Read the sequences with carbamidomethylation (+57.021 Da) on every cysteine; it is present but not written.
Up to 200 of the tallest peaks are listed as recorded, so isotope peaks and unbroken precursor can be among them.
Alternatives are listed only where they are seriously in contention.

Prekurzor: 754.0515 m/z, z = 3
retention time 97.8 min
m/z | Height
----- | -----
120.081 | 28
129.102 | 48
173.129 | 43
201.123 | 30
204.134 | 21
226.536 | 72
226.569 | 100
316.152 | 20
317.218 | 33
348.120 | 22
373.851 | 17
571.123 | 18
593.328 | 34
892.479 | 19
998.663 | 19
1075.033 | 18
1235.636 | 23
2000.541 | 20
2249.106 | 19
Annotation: 204.134: y2 | 317.218: y3 | 593.328: y5 | 892.479: y8 | 1235.636: y11 | 201.123: b2 | 316.152: b3 | 129.102: y1-H2O | 173.129: a2 | 120.081: Imm-F
Call: LSDYSIFAKEDVDAIFELGK
Confidence in the match: 90%
Elemental formula: C104H158N22O34 | Precursor error: +0.7 ppm | Intensity explained: 50% | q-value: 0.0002 | Protein: Trehalose synthase (ADP-glucose) (SAMN02745226_00050, A0A1M7RRU2)

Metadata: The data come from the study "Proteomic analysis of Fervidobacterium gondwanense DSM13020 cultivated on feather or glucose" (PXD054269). Sample from Fervidobacterium gondwanense DSM 13020. Experimental condition: strain: DSM 13020; genome: CP126501. The peptides result from digestion with trypsin. MS used: Orbitrap Exploris 480.